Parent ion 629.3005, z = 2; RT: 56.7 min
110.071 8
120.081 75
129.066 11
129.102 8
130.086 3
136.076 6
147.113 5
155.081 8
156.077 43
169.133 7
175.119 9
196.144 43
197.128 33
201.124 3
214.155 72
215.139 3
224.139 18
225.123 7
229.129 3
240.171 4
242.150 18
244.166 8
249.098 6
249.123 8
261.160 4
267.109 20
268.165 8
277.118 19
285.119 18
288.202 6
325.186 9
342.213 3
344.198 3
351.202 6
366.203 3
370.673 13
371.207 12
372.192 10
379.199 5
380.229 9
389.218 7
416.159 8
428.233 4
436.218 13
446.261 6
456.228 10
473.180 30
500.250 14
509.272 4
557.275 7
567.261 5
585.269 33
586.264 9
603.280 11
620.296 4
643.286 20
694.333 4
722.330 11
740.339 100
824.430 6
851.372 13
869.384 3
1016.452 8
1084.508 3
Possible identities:
- QIFEPGLGMEH, high, 99%
Error: +0.4 ppm; Cleavages seen: 9 of 10; From protein: Calponin-1 (CNN1, P51911); Position in protein: 227-237; Species: Homo sapiens; Measured neutral mass: 1256.586 Da; Order not fixed by the main ion series: Q1-I2
Peak identities:
110.071 8 Imm-H
120.081 75 Imm-F
129.066 11 unassigned
129.102 8 unassigned
130.086 3 unassigned
136.076 6 unassigned
147.113 5 unassigned
155.081 8 int(PG)
156.077 43 y1
169.133 7 unassigned
175.119 9 unassigned
196.144 43 unassigned
197.128 33 unassigned
201.124 3 unassigned
214.155 72 a2
215.139 3 unassigned
224.139 18 b2-H2O
225.123 7 b2-NH3
229.129 3 unassigned
240.171 4 unassigned
242.150 18 b2
244.166 8 unassigned
249.098 6 unassigned
249.123 8 int(FE-CO)
261.160 4 int(IF)
267.109 20 y2-H2O
268.165 8 int(PGL)
277.118 19 int(FE)
285.119 18 y2
288.202 6 unassigned
325.186 9 int(PGLG)
342.213 3 unassigned
344.198 3 unassigned
351.202 6 unassigned
366.203 3 unassigned
370.673 13 y7²⁺
371.207 12 b3-H2O
372.192 10 b3-NH3
379.199 5 unassigned
380.229 9 unassigned
389.218 7 b3
416.159 8 y3
428.233 4 unassigned
436.218 13 unassigned
446.261 6 unassigned
456.228 10 int(PGLGM)
473.180 30 y4
500.250 14 b4-H2O
509.272 4 unassigned
557.275 7 unassigned
567.261 5 unassigned
585.269 33 int(PGLGME)
586.264 9 y5
603.280 11 unassigned
620.296 4 parent-H2O²⁺
643.286 20 y6
694.333 4 unassigned
722.330 11 y7-H2O
740.339 100 y7
824.430 6 b8-H2O
851.372 13 y8-H2O
869.384 3 y8
1016.452 8 y9
1084.508 3 b10-H2O

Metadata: Derived from Homo sapiens. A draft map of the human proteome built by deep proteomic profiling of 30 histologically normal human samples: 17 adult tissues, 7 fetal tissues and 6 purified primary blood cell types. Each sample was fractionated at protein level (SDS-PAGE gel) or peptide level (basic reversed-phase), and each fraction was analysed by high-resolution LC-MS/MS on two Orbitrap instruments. Recorded for this sample: clinical group: histologically normal; time: adult; material: prostate; extract: basic reversed-phase peptide fractionation; method: basic reversed-phase fractionation, LTQ Orbitrap Elite; fraction: 08. Which fragmentation method? HCD.